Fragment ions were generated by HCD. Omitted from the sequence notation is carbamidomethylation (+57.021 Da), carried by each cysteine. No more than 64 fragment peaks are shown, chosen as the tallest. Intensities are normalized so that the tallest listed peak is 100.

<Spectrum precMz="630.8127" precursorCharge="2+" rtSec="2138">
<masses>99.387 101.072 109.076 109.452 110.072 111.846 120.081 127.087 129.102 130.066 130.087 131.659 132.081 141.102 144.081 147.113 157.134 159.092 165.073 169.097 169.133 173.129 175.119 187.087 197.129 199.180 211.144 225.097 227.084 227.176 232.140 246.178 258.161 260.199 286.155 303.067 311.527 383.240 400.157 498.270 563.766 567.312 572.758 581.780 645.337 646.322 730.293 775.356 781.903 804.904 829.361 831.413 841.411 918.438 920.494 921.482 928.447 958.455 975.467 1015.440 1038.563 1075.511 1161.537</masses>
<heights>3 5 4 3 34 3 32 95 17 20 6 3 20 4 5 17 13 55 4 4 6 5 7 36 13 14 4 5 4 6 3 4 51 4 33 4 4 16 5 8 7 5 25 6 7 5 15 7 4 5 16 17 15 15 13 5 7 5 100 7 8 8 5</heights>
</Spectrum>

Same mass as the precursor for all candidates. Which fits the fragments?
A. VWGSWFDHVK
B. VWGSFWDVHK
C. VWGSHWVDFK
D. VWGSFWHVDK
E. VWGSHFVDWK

A - VWGSWFDHVK.

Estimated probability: 99%
Matched peaks:
y1 +K 147.113
y2 +V 246.178
y3 +H 383.240
y4 +D 498.270
y5 +F 645.337
y6 +W 831.413
y7 +S 918.438
y8 +G 975.467
y9 +W 1161.537
b2 +VW 286.155
b8 1015.440
y1-18 129.102
y1-17 130.087
y9-17^2 572.758
a2 258.161
Imm-H 110.072
Imm-F 120.081
Imm-W 159.092